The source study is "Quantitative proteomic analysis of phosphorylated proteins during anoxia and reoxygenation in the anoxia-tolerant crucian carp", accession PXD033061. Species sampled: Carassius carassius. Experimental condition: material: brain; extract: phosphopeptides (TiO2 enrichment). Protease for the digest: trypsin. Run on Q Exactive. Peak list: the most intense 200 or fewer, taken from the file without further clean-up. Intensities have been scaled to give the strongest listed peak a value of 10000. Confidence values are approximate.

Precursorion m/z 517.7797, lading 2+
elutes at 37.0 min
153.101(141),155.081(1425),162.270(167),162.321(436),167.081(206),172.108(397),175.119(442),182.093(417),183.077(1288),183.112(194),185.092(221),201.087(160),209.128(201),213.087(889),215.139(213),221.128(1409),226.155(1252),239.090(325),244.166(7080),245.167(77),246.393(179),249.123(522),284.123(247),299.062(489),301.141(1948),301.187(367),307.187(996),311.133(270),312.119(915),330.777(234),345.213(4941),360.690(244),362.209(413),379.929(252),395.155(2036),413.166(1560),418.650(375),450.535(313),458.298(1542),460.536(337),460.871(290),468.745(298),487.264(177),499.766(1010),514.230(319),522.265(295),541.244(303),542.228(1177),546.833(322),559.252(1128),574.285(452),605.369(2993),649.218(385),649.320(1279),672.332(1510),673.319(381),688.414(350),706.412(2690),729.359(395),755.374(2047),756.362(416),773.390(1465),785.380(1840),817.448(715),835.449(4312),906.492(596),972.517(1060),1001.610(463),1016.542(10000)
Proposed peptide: QAETFITPK
ID confidence: confident
Error: +0.4 ppm; Explained intensity: 52%; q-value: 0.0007; Order taken from the database: P8-K9
Annotated peaks: 244.166 is y2 | 345.213 is y3 | 835.449 is y7 | 605.369 is y5 | 706.412 is y6 | 413.166 is b4-17 | 458.298 is y4 | 672.332 is b6-18 | 773.390 is b7-18 | 221.128 is int(TF-28) | 183.077 is b2-17 | 226.155 is y2-18 | 559.252 is b5-18 | 312.119 is b3-17 | 817.448 is y7-18 | 906.492 is y8 | 249.123 is int(TF) | 182.093 is b2-18 | 362.209 is int(TFI) | 172.108 is a2 | 673.319 is b6-17 | 311.133 is b3-18 | 215.139 is int(IT) | 201.087 is int(AE) | 245.167 is y2+i